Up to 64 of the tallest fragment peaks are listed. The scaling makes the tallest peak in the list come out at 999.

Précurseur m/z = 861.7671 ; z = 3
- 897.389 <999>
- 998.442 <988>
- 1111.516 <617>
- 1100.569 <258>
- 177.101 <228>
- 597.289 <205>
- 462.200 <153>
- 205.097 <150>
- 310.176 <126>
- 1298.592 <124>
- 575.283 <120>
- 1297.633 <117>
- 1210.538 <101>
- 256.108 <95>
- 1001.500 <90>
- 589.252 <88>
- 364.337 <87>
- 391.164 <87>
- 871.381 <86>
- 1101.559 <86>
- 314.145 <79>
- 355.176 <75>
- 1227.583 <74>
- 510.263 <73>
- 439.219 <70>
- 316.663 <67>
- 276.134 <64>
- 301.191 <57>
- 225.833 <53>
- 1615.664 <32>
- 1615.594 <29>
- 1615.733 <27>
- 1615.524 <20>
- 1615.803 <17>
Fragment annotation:
| m/z | ion |
|---|---|
| 310.176 | y2 +YK |
| 439.219 | y3 +E |
| 510.263 | y4 +A |
| 597.289 | y5 +S |
| 897.389 | y8 +GQD |
| 998.442 | y9 +T |
| 1111.516 | y10 +I |
| 1297.633 | y12 +SV |
| 205.097 | b2 +GF |
| 276.134 | b3 +A |
| 391.164 | b4 +D |
| 462.200 | b5 +A |
| 575.283 | b6 +I |
| 1001.500 | b10 |
| 1100.569 | b11 +V |
| 871.381 | b9-NH3 |
| 177.101 | a2 |
| 314.145 | int. ANQ |
First choice: GFADAIANQLVWSVITGQDSAEYK (prob. 0.99)
Mods: none
Chemical formula: C116H175N29O38
Theoretical neutral mass: 2582.2653 Da
Error: +5.5 ppm
Share of listed intensity explained: 81%
Backbone bonds with an ion: 15 of 23
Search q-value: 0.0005
Cleavage: one end was not made by the enzyme

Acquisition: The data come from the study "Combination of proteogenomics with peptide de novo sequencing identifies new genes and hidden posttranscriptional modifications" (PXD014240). The specimen is from Sordaria macrospora. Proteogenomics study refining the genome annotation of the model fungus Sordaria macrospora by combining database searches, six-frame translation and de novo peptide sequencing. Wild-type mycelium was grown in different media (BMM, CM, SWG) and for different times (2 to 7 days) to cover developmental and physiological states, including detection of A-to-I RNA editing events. Recorded for this sample: strain: R19027 (wild type); genotype: wild type; genome: PRJNA391581; material: mycelium; time: 7 days; medium: BMM liquid medium; method: trypsin digestion, pH 8. Digestion: trypsin.